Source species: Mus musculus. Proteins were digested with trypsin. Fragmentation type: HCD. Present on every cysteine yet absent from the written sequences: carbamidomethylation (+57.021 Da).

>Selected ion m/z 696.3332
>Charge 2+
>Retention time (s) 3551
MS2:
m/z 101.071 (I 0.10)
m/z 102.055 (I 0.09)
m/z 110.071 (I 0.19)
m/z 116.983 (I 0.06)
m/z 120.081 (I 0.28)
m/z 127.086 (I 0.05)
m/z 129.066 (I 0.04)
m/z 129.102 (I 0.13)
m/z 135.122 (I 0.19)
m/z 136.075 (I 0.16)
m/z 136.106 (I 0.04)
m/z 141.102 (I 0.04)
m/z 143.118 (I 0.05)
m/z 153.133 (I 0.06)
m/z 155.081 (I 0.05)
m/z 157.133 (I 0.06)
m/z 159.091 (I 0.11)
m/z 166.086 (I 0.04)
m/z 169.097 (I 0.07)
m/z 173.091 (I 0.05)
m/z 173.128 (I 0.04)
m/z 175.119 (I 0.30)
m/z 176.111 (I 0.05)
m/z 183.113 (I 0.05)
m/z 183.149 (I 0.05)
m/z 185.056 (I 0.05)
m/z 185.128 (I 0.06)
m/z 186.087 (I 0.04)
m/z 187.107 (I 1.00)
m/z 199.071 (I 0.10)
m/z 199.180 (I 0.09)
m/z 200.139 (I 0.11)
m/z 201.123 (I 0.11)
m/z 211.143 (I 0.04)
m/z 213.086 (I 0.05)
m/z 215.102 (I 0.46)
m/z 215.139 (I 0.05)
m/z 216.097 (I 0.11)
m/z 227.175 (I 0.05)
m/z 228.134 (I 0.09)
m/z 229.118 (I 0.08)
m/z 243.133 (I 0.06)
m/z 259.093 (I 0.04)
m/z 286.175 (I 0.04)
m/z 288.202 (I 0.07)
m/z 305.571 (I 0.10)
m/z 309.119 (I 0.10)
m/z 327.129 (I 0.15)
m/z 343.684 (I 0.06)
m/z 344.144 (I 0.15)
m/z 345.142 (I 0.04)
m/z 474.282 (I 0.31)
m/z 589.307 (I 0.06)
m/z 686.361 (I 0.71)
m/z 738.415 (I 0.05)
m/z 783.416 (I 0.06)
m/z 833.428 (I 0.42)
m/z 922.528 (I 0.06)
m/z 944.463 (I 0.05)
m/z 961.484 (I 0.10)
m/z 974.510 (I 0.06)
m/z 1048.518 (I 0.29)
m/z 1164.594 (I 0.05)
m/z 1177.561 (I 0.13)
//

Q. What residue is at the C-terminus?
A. It is arginine (R).

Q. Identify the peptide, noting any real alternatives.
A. DVESQFPDWIR
Confidence in the match: firm

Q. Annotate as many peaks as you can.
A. Q immonium at 101.071, E immonium at 102.055, F immonium at 120.081, W immonium at 159.091, y1 at 175.119, a2 at 187.107, int(VE-CO) at 201.123, int(PD) at 213.086, b2 at 215.102, int(SQ) at 216.097, int(VE) at 229.118, y2 at 288.202, int(ESQ-H2O) at 327.129, y5 2+ at 343.684, b3 at 344.144, int(ESQ) at 345.142, y3 at 474.282, y4 at 589.307, y5 at 686.361, y6 at 833.428, y7-NH3 at 944.463, y7 at 961.484, y8 at 1048.518, y9 at 1177.561

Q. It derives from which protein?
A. SUN domain-containing protein 2 (Sun2, Q8BJS4), residues 466 to 476.

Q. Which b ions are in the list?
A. b2 and b3.

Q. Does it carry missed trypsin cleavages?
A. Zero missed sites.